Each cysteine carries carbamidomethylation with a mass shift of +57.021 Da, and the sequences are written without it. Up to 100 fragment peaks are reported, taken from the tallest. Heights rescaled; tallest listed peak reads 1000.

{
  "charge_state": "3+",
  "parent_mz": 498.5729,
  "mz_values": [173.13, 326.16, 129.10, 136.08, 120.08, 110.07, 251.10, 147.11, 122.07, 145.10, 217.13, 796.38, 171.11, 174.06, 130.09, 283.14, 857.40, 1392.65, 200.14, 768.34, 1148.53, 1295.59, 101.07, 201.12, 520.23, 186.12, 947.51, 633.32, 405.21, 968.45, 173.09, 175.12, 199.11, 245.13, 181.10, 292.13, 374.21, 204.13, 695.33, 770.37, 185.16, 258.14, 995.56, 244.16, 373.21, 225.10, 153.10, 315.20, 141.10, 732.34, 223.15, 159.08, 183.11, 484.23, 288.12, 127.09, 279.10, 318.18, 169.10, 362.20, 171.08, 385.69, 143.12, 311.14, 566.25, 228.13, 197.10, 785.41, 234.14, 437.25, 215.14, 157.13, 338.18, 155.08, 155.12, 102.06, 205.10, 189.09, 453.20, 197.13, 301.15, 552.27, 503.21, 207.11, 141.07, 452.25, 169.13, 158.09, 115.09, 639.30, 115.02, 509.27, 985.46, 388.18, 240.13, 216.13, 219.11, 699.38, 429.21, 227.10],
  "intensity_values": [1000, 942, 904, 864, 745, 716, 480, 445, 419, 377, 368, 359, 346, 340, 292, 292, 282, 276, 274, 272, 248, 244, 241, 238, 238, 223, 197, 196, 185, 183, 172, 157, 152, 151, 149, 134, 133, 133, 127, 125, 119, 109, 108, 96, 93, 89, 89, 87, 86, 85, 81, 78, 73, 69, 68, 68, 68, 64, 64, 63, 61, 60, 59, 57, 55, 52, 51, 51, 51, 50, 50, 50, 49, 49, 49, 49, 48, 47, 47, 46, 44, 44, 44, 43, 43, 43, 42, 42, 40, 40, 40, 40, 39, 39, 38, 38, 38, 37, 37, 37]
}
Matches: {"TPFYQSHIDSNGK": "99%"}
Modifications: none | Molecular formula: C66H96N18O22 | Monoisotopic mass: 1492.6947 Da | Precursor mass error: +1.5 ppm | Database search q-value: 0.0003 | Neutral mass: 1492.697 Da | Order not fixed by the main ion series: none
Fragment assignments:
101.07  immonium Q
110.07  immonium H
120.08  immonium F
129.10  y1-H2O
130.09  y1-NH3
136.08  immonium Y
147.11  y1
171.11  a2
181.10  b2-H2O
186.12  y2-H2O
199.11  b2
204.13  y2
301.15  y3-NH3
318.18  y3
338.18  int(SHI)
385.69  y7 2+
388.18  y4-NH3
405.21  y4
429.21  y8 2+
484.23  y9-H2O 2+
503.21  y5-NH3
520.23  y5
566.25  y10-NH3 2+
633.32  y6
639.30  y11-H2O 2+
770.37  y7
857.40  y8
968.45  y9-NH3
985.46  y9
1148.53  y10
1295.59  y11
1392.65  y12

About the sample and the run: Cleavage enzyme: trypsin. The measurements were made on Q Exactive. Fragment m/z values are singly charged equivalents where a charge could be assigned, and as recorded otherwise.